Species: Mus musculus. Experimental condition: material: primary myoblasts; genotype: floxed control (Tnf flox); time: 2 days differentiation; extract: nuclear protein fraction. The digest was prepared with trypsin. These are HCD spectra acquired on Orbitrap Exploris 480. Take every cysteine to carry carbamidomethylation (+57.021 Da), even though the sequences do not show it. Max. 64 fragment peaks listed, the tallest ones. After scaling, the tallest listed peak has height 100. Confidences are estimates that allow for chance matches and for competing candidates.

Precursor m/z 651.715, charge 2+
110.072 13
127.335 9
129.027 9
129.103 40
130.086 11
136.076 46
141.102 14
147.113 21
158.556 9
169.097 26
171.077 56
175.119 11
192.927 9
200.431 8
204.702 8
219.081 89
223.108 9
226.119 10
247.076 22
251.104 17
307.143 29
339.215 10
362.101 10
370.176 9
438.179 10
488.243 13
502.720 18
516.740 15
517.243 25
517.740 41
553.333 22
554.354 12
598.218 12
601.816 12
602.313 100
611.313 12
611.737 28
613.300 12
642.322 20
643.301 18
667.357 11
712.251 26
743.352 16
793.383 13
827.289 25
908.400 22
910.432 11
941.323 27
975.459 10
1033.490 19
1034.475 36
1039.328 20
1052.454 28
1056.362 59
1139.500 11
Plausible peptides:
  DMDNDNCMCK: 99%
Chemical formula: C46H75N15O21S4; Theoretical neutral mass: 1301.4145 Da; Intensity explained: 33%; Bond coverage: 8 of 9; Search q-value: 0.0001; Precursor neutral mass: 1301.415 Da
Fragment annotation:
110.072 13 ?
127.335 9 ?
129.027 9 ?
129.103 40 y1-18
130.086 11 y1-17
136.076 46 ?
141.102 14 ?
147.113 21 y1
158.556 9 ?
169.097 26 ?
171.077 56 ?
175.119 11 ?
192.927 9 ?
200.431 8 ?
204.702 8 ?
219.081 89 a2
223.108 9 ?
226.119 10 ?
247.076 22 b2
251.104 17 ?
307.143 29 y2
339.215 10 ?
362.101 10 b3
370.176 9 ?
438.179 10 y3
488.243 13 ?
502.720 18 ?
516.740 15 ?
517.243 25 ?
517.740 41 ?
553.333 22 ?
554.354 12 ?
598.218 12 y4
601.816 12 ?
602.313 100 ?
611.313 12 ?
611.737 28 ?
613.300 12 ?
642.322 20 ?
643.301 18 ?
667.357 11 ?
712.251 26 y5
743.352 16 ?
793.383 13 ?
827.289 25 y6
908.400 22 ?
910.432 11 ?
941.323 27 y7
975.459 10 ?
1033.490 19 ?
1034.475 36 ?
1039.328 20 y8-17
1052.454 28 ?
1056.362 59 y8
1139.500 11 ?